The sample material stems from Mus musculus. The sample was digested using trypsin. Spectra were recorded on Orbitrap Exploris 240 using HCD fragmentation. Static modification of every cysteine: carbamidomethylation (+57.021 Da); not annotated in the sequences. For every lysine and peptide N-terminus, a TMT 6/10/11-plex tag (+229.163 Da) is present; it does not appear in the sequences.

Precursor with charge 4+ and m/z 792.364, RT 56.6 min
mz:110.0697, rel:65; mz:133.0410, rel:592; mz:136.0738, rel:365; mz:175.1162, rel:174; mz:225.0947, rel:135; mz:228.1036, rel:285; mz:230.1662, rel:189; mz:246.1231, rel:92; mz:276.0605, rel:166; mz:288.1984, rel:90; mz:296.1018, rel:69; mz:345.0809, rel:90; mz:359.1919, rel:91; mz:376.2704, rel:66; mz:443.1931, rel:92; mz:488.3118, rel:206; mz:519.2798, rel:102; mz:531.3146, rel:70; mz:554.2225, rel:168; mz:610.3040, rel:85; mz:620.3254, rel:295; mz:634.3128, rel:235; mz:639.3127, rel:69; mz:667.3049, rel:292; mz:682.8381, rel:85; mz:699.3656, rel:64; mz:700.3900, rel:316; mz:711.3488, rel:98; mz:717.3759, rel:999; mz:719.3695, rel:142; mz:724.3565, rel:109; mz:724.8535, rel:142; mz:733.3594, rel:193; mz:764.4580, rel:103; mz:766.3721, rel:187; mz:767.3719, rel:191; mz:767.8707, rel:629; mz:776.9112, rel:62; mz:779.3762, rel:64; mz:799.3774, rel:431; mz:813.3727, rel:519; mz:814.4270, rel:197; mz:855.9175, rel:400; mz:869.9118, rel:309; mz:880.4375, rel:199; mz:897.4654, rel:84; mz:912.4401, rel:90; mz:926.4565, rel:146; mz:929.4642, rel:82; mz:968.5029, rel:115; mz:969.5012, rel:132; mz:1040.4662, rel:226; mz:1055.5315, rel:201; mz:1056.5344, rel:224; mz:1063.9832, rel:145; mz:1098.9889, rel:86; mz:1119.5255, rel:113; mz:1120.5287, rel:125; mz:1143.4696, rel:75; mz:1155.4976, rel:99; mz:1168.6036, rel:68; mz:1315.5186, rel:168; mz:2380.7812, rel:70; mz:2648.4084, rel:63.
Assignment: ENHYRPPGSPTCLLCDCYPTGSLSR (prob. 99%)
Modifications: only the fixed ones; Elemental formula: C131[13C]4H209N38[15N]O43S3; Theoretical neutral mass: 3165.4633 Da; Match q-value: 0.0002; Observed mass: 3165.427 Da; Order not shown by the fragments: E1-H3, Y4-R5, P6-S9, G21-S24
Peaks accounted for:
mz:110.0697, rel:65, ion:imm(H); mz:133.0410, rel:592, ion:imm(C(cam)); mz:136.0738, rel:365, ion:imm(Y); mz:175.1162, rel:174, ion:y1; mz:225.0947, rel:135, ion:?; mz:228.1036, rel:285, ion:?; mz:230.1662, rel:189, ion:intact tag; mz:246.1231, rel:92, ion:?; mz:276.0605, rel:166, ion:?; mz:288.1984, rel:90, ion:?; mz:296.1018, rel:69, ion:?; mz:345.0809, rel:90, ion:?; mz:359.1919, rel:91, ion:y7^2; mz:376.2704, rel:66, ion:?; mz:443.1931, rel:92, ion:?; mz:488.3118, rel:206, ion:?; mz:519.2798, rel:102, ion:y5; mz:531.3146, rel:70, ion:?; mz:554.2225, rel:168, ion:?; mz:610.3040, rel:85, ion:b3; mz:620.3254, rel:295, ion:y6; mz:634.3128, rel:235, ion:b9^2; mz:639.3127, rel:69, ion:?; mz:667.3049, rel:292, ion:?; mz:682.8381, rel:85, ion:b10^2; mz:699.3656, rel:64, ion:y7-18; mz:700.3900, rel:316, ion:?; mz:711.3488, rel:98, ion:?; mz:717.3759, rel:999, ion:y7; mz:719.3695, rel:142, ion:?; mz:724.3565, rel:109, ion:b11-18^2; mz:724.8535, rel:142, ion:b11-17^2; mz:733.3594, rel:193, ion:b11^2; mz:764.4580, rel:103, ion:?; mz:766.3721, rel:187, ion:?; mz:767.3719, rel:191, ion:?; mz:767.8707, rel:629, ion:?; mz:776.9112, rel:62, ion:?; mz:779.3762, rel:64, ion:?; mz:799.3774, rel:431, ion:?; mz:813.3727, rel:519, ion:b12^2; mz:814.4270, rel:197, ion:?; mz:855.9175, rel:400, ion:?; mz:869.9118, rel:309, ion:b13^2; mz:880.4375, rel:199, ion:y8; mz:897.4654, rel:84, ion:?; mz:912.4401, rel:90, ion:b5-17; mz:926.4565, rel:146, ion:b14^2; mz:929.4642, rel:82, ion:b5; mz:968.5029, rel:115, ion:?; mz:969.5012, rel:132, ion:?; mz:1040.4662, rel:226, ion:y9; mz:1055.5315, rel:201, ion:?; mz:1056.5344, rel:224, ion:?; mz:1063.9832, rel:145, ion:b16^2; mz:1098.9889, rel:86, ion:?; mz:1119.5255, rel:113, ion:?; mz:1120.5287, rel:125, ion:?; mz:1143.4696, rel:75, ion:?; mz:1155.4976, rel:99, ion:y10; mz:1168.6036, rel:68, ion:?; mz:1315.5186, rel:168, ion:y11; mz:2380.7812, rel:70, ion:?; mz:2648.4084, rel:63, ion:?.